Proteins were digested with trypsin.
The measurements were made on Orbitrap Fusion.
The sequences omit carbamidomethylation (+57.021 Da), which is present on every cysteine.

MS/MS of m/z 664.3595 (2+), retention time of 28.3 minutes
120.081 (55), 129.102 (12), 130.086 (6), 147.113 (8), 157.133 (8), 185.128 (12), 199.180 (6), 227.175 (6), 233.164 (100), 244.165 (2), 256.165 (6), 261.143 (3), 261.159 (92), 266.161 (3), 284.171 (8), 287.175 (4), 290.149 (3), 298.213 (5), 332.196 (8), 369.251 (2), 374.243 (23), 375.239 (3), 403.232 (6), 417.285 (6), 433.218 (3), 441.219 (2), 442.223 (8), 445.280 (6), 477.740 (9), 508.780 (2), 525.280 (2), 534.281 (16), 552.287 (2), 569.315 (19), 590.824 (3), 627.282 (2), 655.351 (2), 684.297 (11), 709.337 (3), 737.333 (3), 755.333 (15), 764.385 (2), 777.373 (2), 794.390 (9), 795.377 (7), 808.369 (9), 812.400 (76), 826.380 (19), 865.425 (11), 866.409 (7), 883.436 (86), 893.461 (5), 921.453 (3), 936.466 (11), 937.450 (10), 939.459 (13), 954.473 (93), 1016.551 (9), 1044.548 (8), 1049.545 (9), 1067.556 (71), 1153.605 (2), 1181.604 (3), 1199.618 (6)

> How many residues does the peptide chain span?
It has 12 residues.

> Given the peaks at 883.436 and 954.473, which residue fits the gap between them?
Gap 71.037: alanine (A), residue mass 71.037.

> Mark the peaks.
{"233.164": "a2", "954.473": "y9", "261.159": "b2", "883.436": "y8", "812.400": "y7", "1067.556": "y10", "120.081": "imm F", "374.243": "b3", "569.315": "y4", "534.281": "y10²⁺", "129.102": "y1-H2O", "185.128": "internal LA", "865.425": "y8-H2O", "936.466": "y9-H2O", "937.450": "y9-NH3", "477.740": "y9²⁺", "794.390": "y7-H2O", "1016.551": "a10", "1049.545": "y10-H2O", "1044.548": "b10", "442.223": "y8²⁺", "284.171": "y2", "147.113": "y1", "157.133": "internal LA-CO", "866.409": "y8-NH3", "795.377": "y7-NH3", "199.180": "internal LL-CO", "417.285": "a4", "130.086": "y1-NH3", "227.175": "internal LL", "256.165": "internal LAA", "445.280": "b4", "298.213": "internal LLA", "266.161": "y2-H2O", "590.824": "y11²⁺", "433.218": "y8-H2O²⁺", "1181.604": "b11", "655.351": "precursor-H2O²⁺", "1153.605": "a11", "369.251": "internal LLAA", "552.287": "y4-NH3", "525.280": "y10-H2O²⁺"}

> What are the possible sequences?
- FLLAAGADREHK: almost certain, 99%

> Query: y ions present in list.
y1, y2, y4, y7, y8, y9, y10 and y11.